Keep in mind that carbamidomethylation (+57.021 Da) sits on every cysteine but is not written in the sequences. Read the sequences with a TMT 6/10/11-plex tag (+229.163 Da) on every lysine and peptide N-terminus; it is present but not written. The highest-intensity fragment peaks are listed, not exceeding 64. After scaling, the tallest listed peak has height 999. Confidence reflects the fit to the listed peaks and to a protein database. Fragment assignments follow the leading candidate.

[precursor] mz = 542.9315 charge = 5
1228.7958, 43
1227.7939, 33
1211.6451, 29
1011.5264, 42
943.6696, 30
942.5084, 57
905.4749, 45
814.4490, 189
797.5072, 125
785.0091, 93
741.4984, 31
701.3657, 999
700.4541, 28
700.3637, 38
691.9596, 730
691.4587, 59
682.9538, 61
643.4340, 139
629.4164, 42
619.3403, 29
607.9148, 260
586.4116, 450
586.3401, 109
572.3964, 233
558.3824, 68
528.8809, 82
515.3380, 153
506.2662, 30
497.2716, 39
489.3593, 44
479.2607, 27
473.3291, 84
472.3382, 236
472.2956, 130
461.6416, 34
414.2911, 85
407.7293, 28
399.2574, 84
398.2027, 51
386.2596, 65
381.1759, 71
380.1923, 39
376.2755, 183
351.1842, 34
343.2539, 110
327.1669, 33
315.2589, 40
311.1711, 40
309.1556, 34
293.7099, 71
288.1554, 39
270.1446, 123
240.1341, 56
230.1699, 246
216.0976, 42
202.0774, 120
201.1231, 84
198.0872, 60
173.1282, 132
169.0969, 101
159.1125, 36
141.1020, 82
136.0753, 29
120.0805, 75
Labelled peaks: 141.1020 (int PA-CO), 169.0969 (int PA), 173.1282 (int SI-CO), 198.0872 (int QS-H2O), 201.1231 (int SI), 216.0976 (int QS), 230.1699 (whole tag), 240.1341 (int PAA), 270.1446 (int SIS-H2O), 288.1554 (int SIS), 293.7099 (y3²⁺), 315.2589 (a1), 327.1669 (int PAAS), 343.2539 (b1), 376.2755 (y1), 461.6416 (y9³⁺), 472.2956 (b2), 472.3382 (y4²⁺), 489.3593 (y2), 528.8809 (y5²⁺), 558.3824 (int SIK), 572.3964 (y6²⁺), 586.3401 (b3), 586.4116 (y3), 607.9148 (y7²⁺), 629.4164 (int ASIK), 643.4340 (y8²⁺), 682.9538 (y9-H2O²⁺), 691.9596 (y9²⁺), 701.3657 (b4), 741.4984 (y10²⁺), 785.0091 (y11²⁺), 797.5072 (int PAASIK), 814.4490 (b5), 942.5084 (b6), 943.6696 (y4), 1011.5264 (b7-H2O), 1211.6451 (b9-H2O)
Sequences that fit:
1) IENDIQSISVPAASIKPIK (prob. 99%)
PTMs: only the fixed ones; Elemental formula: C114[13C]12H215N26[15N]3O35; Theoretical neutral mass: 2709.6249 Da; Precursor error: -1.4 ppm

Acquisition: Species: Chryseobacterium sp. P567. The protease used was trypsin. Measured on Orbitrap Exploris 480 (HCD).